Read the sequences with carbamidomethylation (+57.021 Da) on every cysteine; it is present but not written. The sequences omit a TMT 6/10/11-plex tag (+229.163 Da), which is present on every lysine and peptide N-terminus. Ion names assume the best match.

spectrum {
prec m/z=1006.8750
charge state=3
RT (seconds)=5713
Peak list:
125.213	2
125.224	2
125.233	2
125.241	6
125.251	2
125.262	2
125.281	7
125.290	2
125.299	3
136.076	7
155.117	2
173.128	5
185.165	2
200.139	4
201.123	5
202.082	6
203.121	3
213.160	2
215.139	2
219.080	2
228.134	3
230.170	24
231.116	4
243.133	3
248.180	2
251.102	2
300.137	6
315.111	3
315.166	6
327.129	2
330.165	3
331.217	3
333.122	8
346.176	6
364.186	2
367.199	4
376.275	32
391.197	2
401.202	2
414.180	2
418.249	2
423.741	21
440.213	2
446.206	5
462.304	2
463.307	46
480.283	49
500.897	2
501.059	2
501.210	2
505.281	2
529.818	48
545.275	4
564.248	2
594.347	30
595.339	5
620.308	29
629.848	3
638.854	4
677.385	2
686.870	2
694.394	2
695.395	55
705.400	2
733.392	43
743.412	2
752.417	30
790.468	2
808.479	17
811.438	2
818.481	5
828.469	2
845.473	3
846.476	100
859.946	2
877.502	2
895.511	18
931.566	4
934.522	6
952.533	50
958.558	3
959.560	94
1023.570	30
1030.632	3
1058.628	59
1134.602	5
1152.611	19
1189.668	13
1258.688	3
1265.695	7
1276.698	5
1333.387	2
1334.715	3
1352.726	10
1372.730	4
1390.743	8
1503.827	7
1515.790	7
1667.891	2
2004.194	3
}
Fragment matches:
y1 +K: 376.275
y2 +S: 463.307
y3 +M: 594.347
y4 +T: 695.395
y5 +L: 808.479
y6 +S: 895.511
y7 +G: 952.533
y8 +A: 1023.570
y9 +E: 1152.611
y10 +L: 1265.695
y11 +S: 1352.726
y12 +Y: 1515.790
b1 +T: 331.217
b2 +S: 418.249
b3 +S: 505.281
b4 +D: 620.308
b5 +L: 733.392
b6 +L: 846.476
b7 +L: 959.560
b8 +V: 1058.628
b9 +M: 1189.668
b10 +S: 1276.698
b11 +N: 1390.743
b12 +L: 1503.827
y4-H2O: 677.385
y5-H2O: 790.468
y6-H2O: 877.502
y7-H2O: 934.522
y9-H2O: 1134.602
y11-H2O: 1334.715
b6-H2O: 828.469
b10-H2O: 1258.688
b11-H2O: 1372.730
a5: 705.400
a6: 818.481
a7: 931.566
a8: 1030.632
internal SL-CO: 173.128
internal LV-CO: 185.165
internal NL-CO: 200.139
internal SL: 201.123
internal SN: 202.082
internal VM-CO: 203.121
internal LV: 213.160
internal LT: 215.139
internal MS: 219.080
internal NL: 228.134
internal VM: 231.116
internal LE: 243.133
internal YS: 251.102
internal MSN-H2O: 315.111
internal SNL: 315.166
internal SLE: 330.165
internal MSN: 333.122
internal LYS-H2O: 346.176
internal LYS: 364.186
internal NLY: 391.197
internal SLEA: 401.202
internal MSNL: 446.206
immonium Y: 136.076
tag ion: 230.170
ID: TSSDLLLVMSNLYSLEAGSLTMSK, very strong, 99%
Error: -1.3 ppm | Matched intensity: 78% | Bonds covered: 23 of 23 | Protein: UTP--glucose-1-phosphate uridylyltransferase (UGP2, A0A8C5C6W7) | Order taken from the database: none

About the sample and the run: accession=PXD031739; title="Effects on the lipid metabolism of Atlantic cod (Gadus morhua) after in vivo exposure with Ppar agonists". Species sampled: Gadus morhua. Recorded for this sample: material: liver. Proteolysis: trypsin. Recorded with HCD fragmentation (instrument: Q Exactive).